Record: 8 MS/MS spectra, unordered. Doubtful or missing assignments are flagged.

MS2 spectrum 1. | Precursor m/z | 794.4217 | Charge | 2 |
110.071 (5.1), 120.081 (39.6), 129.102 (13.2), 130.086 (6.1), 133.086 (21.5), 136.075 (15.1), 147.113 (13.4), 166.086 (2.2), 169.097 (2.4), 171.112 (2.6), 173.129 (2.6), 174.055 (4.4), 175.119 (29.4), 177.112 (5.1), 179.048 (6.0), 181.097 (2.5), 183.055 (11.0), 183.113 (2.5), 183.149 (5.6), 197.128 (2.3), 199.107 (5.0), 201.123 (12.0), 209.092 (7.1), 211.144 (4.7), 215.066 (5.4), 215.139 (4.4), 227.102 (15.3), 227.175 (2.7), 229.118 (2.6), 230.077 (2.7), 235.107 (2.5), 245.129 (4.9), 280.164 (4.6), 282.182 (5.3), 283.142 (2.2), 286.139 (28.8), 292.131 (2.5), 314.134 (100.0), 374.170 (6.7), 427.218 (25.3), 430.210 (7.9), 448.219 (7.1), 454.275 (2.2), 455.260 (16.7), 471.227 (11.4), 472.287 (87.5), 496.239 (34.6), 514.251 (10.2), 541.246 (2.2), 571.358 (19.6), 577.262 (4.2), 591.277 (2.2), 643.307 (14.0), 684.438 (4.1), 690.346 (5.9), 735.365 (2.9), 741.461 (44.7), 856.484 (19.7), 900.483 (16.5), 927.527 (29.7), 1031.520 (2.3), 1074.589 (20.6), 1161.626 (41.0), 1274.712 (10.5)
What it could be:
1. [Formyl]-DAVLSFADGLVPTVR (fairly confident)
Matched intensity: 72%; Stretches of unproven order: D1-A2, P12-V14
Peak annotations: 175.12 -> y1 +R; 472.29 -> y4 +PTV; 571.36 -> y5 +V; 684.44 -> y6 +L; 741.46 -> y7 +G; 856.48 -> y8 +D; 927.53 -> y9 +A; 1074.59 -> y10 +F; 1161.63 -> y11 +S; 1274.71 -> y12 +L; 215.07 -> b2 +[Formyl]-DA; 314.13 -> b3 +V; 427.22 -> b4 +L; 514.25 -> b5 +S; 454.28 -> y4-H2O; 455.26 -> y4-NH3; 496.24 -> b5-H2O; 643.31 -> b6-H2O; 286.14 -> a3; 171.11 -> internal AV; 173.13 -> internal LS-CO; 181.10 -> internal PT-H2O; 183.11 -> internal LS-H2O; 197.13 -> internal VP; 199.11 -> internal PT; 201.12 -> internal LS; 235.11 -> internal SF; 120.08 -> imm F

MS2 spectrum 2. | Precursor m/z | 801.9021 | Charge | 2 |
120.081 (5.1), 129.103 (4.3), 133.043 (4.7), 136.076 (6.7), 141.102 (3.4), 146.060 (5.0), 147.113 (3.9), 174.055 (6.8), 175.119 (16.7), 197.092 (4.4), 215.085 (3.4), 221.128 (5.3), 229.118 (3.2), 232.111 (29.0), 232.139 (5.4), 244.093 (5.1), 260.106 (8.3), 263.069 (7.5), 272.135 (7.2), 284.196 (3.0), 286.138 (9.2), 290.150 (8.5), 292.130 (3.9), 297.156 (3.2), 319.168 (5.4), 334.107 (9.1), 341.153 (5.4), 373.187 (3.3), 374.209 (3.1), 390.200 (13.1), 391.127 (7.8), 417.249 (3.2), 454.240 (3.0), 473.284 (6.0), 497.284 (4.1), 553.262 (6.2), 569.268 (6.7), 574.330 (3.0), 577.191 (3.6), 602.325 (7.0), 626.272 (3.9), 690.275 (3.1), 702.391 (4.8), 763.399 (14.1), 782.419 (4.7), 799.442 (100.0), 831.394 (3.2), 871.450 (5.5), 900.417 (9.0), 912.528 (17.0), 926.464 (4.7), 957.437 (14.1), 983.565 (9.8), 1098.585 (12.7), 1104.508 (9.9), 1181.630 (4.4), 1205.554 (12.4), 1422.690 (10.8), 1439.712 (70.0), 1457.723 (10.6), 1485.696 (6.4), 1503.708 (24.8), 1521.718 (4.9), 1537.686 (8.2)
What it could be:
1. LDGAM[Oxidation]DALPGAALAGSR at M+1 (confident)
Matched intensity: 39%; Stretches of unproven order: L1-D2, A4-M5, A12-A14, G15-S16
Peak annotations: 175.12 -> y1 +R; 319.17 -> y3 +GS; 574.33 -> y6 +ALA; 702.39 -> y8 +GA; 799.44 -> y9 +P; 912.53 -> y10 +L; 983.57 -> y11 +A; 1098.59 -> y12 +D; 229.12 -> b2 +LD; 286.14 -> b3 +G; 690.28 -> b7; 900.42 -> b9 +LP; 957.44 -> b10 +G; 373.19 -> y4-NH3; 782.42 -> y9-NH3; 1181.63 -> y13-CH4SO; 244.09 -> internal DGA; 297.16 -> internal PGAA; 334.11 -> internal AM[Oxidation]D; 391.13 -> internal DGAM[Oxidation]

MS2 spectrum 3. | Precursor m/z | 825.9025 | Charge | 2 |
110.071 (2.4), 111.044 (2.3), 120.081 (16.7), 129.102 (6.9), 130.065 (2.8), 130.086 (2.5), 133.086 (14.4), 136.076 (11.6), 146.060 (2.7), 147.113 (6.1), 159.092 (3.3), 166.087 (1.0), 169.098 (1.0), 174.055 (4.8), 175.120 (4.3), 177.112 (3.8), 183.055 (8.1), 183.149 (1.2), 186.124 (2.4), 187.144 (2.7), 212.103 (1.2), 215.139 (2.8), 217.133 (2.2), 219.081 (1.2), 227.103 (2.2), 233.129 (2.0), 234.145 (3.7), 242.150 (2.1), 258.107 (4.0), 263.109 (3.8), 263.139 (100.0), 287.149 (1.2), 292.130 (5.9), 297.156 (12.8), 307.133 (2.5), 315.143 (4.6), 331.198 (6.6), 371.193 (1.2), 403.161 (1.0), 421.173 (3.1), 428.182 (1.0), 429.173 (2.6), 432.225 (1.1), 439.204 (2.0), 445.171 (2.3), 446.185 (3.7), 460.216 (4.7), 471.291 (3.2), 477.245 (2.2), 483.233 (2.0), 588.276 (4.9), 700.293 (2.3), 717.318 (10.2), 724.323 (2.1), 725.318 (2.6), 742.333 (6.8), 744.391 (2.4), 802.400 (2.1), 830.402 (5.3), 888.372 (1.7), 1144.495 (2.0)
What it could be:
1. QWMPAQYQELIPF (leaning)
Peak annotations: 166.09 -> y1 +F; 263.14 -> y2 +P; 315.14 -> b2 +QW; 446.19 -> b3 +M; 742.33 -> b6 +PAQ; 724.32 -> b6-H2O; 888.37 -> b7-NH3; 1144.50 -> b9-H2O; 287.15 -> a2; 169.10 -> internal PA; 258.11 -> internal QE; 292.13 -> internal QY; 297.16 -> internal PAQ; 371.19 -> internal QEL; 403.16 -> internal YQE-H2O; 421.17 -> internal YQE; 460.22 -> internal PAQY; 588.28 -> internal PAQYQ; 717.32 -> internal PAQYQE; 120.08 -> imm F; 136.08 -> imm Y; 159.09 -> imm W

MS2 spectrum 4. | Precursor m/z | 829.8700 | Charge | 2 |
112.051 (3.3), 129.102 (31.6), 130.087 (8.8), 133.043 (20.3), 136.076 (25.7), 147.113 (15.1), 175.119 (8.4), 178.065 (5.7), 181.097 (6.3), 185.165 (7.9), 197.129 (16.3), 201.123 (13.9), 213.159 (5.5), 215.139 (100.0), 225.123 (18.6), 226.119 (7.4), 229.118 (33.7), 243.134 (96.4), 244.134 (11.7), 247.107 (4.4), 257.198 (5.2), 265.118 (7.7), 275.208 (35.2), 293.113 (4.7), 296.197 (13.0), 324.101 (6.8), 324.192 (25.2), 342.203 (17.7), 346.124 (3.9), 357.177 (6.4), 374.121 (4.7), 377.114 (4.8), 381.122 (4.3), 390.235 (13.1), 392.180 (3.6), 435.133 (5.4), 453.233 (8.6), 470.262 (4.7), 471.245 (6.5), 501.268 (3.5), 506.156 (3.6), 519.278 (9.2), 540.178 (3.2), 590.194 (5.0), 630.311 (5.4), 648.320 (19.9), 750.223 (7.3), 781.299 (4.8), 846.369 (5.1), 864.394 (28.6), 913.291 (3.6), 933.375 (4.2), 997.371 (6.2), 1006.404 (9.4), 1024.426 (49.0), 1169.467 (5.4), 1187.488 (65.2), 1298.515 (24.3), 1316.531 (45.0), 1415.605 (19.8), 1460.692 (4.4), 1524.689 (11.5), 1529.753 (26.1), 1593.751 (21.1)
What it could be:
1. ELVEYC[Carbamidomethyl]TDEEDKK at M+1 (tentative)
2. ELVEYC[Carbamidomethyl]SEEEDKK at M+1 (doubtful)
Peak annotations for the leading candidate: 147.11 -> y1 +K; 275.21 -> y2 +K; 390.24 -> y3 +D; 519.28 -> y4 +E; 648.32 -> y5 +E; 864.39 -> y7 +TD; 1024.43 -> y8 +C[Carbamidomethyl]; 1187.49 -> y9 +Y; 1316.53 -> y10 +E; 1415.61 -> y11 +V; 243.13 -> b2 +EL; 342.20 -> b3 +V; 471.25 -> b4 +E; 129.10 -> y1-H2O; 130.09 -> y1-NH3; 257.20 -> y2-H2O; 501.27 -> y4-H2O; 630.31 -> y5-H2O; 1298.52 -> y10-H2O; 225.12 -> b2-H2O; 324.19 -> b3-H2O; 453.23 -> b4-H2O; 215.14 -> a2; 185.17 -> internal LV-CO; 201.12 -> internal VE-CO; 213.16 -> internal LV; 229.12 -> internal VE; 265.12 -> internal EY-CO; 293.11 -> internal EY; 324.10 -> internal YC[Carbamidomethyl]; 346.12 -> internal TDE; 374.12 -> internal DEE; 377.11 -> internal C[Carbamidomethyl]TD; 392.18 -> internal VEY; 506.16 -> internal C[Carbamidomethyl]TDE; 540.18 -> internal YC[Carbamidomethyl]TD; 133.04 -> imm C(cam); 136.08 -> imm Y

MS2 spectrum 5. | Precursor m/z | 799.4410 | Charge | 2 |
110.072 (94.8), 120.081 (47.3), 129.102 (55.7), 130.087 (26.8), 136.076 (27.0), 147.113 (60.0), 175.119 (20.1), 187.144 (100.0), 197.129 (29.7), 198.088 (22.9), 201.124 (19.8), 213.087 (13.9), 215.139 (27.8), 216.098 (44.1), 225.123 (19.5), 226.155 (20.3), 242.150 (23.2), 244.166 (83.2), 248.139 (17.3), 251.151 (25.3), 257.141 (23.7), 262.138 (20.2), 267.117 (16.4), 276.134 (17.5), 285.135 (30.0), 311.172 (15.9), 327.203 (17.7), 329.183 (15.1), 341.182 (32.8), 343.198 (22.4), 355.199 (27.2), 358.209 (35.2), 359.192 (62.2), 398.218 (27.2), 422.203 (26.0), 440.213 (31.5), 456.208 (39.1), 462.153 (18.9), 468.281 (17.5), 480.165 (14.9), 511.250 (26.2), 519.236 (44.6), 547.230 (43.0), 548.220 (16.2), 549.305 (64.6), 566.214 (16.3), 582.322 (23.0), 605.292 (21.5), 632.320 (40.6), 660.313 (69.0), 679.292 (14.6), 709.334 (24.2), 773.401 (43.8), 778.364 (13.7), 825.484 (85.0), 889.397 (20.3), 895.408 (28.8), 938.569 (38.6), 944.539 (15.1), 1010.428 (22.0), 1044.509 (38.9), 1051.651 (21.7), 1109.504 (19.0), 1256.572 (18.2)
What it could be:
1. FDFHLLPSGIINPK (fairly confident)
Matched intensity: 46%; Stretches of unproven order: F1-H4, P7-I11
Peak annotations: 147.11 -> y1 +K; 244.17 -> y2 +P; 358.21 -> y3 +N; 825.48 -> y8; 938.57 -> y9 +L; 1051.65 -> y10 +L; 547.23 -> b4; 660.31 -> b5 +L; 773.40 -> b6 +L; 129.10 -> y1-H2O; 130.09 -> y1-NH3; 226.16 -> y2-H2O; 341.18 -> y3-NH3; 519.24 -> a4; 632.32 -> a5; 355.20 -> internal LPSG; 398.22 -> internal FHL; 468.28 -> internal PSGII; 582.32 -> internal PSGIIN; 110.07 -> imm H; 120.08 -> imm F

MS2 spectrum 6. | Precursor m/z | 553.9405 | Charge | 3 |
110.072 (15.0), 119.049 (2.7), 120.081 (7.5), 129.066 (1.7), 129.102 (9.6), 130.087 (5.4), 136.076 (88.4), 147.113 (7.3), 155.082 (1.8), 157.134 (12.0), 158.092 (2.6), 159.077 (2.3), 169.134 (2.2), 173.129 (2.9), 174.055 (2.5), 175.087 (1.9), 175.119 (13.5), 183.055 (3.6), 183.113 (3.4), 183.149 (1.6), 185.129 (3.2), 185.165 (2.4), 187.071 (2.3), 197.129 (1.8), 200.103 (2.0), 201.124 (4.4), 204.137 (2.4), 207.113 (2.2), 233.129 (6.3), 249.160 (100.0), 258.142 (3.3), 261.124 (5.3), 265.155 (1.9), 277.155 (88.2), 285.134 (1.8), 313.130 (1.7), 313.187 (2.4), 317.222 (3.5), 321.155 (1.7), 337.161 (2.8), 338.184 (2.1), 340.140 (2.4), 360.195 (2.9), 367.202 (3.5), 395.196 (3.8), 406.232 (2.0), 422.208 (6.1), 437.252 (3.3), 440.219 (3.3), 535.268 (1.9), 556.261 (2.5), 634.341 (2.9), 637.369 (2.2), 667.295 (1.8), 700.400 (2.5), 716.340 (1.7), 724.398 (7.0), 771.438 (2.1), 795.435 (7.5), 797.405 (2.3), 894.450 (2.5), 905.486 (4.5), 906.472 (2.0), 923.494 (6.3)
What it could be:
1. AQHW[Oxidation]QVPYVETSAK (leaning)
Peak annotations: 147.11 -> y1 +K; 406.23 -> y4 +TSA; 535.27 -> y5 +E; 634.34 -> y6 +V; 797.41 -> y7 +Y; 894.45 -> y8 +P; 200.10 -> b2 +AQ; 337.16 -> b3 +H; 667.30 -> b5 +W[Oxidation]Q; 129.10 -> y1-H2O; 130.09 -> y1-NH3; 201.12 -> y2-NH3; 360.20 -> internal VPY; 110.07 -> imm H; 136.08 -> imm Y

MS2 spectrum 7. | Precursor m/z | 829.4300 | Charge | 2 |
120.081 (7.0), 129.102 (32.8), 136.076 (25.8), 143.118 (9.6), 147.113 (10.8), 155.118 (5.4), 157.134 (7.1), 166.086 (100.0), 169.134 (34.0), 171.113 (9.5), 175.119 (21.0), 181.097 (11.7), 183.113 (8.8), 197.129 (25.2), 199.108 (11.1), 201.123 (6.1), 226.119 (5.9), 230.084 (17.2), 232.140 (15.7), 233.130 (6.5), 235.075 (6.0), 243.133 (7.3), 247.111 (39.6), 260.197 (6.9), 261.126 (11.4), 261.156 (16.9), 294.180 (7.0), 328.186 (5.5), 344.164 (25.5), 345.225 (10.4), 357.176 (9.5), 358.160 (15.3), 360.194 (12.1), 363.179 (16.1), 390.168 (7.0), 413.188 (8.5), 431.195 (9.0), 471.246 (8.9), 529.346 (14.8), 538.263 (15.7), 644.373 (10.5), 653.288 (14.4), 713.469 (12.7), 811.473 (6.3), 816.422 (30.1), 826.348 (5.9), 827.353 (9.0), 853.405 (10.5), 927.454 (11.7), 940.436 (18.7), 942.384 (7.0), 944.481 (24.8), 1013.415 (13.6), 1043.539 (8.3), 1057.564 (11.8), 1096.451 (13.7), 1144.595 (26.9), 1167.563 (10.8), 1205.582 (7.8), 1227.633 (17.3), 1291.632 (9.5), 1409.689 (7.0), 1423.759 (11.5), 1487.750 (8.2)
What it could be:
1. AVPVM[Oxidation]SLQGDDAIIGR (confident)
Matched intensity: 31%; Stretches of unproven order: A1-V2, P3-V4, G9-D10, A12-I13
Peak annotations: 175.12 -> y1 +R; 232.14 -> y2 +G; 345.23 -> y3 +I; 529.35 -> y5 +AI; 644.37 -> y6 +D; 816.42 -> y8 +GD; 944.48 -> y9 +Q; 1057.56 -> y10 +L; 1144.60 -> y11 +S; 1291.63 -> y12 +M[Oxidation]; 1487.75 -> y14 +PV; 171.11 -> b2 +AV; 927.45 -> y9-NH3; 1227.63 -> y12-CH4SO; 1423.76 -> y14-CH4SO; 1409.69 -> b14-NH3; 143.12 -> a2; 344.16 -> internal PVM[Oxidation]; 431.20 -> internal PVM[Oxidation]S

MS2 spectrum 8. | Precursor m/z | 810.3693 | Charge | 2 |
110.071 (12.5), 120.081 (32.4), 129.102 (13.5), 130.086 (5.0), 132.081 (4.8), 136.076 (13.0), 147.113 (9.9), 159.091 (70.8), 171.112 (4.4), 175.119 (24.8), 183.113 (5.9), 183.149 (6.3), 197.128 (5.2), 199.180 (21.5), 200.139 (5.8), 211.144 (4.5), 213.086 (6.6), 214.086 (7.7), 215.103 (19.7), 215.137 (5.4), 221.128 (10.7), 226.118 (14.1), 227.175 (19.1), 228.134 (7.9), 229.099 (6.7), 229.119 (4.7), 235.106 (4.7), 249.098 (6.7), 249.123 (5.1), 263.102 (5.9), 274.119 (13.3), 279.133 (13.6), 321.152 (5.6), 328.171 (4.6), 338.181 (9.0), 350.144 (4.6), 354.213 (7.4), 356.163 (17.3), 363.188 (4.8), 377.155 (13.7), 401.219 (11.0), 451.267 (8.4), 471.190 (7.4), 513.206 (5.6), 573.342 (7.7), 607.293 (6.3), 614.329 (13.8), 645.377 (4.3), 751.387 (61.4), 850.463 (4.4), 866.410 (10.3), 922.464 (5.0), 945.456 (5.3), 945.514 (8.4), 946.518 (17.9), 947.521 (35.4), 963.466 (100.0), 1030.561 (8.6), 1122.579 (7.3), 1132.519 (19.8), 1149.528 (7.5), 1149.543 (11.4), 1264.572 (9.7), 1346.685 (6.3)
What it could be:
1. C[Pyro-carbamidomethyl]LVDWPDHYIYR (leaning)
Peak annotations: 175.12 -> y1 +R; 338.18 -> y2 +Y; 451.27 -> y3 +I; 614.33 -> y4 +Y; 751.39 -> y5 +H; 866.41 -> y6 +D; 963.47 -> y7 +P; 1149.54 -> y8 +W; 1264.57 -> y9 +D; 356.16 -> b3 +C[Pyro-carbamidomethyl]LV; 471.19 -> b4 +D; 321.15 -> y2-NH3; 945.46 -> y7-H2O; 1132.52 -> y8-NH3; 229.10 -> a2; 328.17 -> a3; 213.09 -> internal PD; 215.10 -> internal VD; 350.14 -> internal PDH; 513.21 -> internal PDHY; 110.07 -> imm H; 136.08 -> imm Y; 159.09 -> imm W

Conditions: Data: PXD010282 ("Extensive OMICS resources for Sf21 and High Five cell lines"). Species in the dataset: Spodoptera frugiperda and Trichoplusia ni. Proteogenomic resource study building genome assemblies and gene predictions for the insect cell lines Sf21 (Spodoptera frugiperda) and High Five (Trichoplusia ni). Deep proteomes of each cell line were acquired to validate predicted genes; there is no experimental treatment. Proteins were digested with trypsin. Peaks come from MaxQuant's processed lists, in which most multiply charged fragments are given as 1+.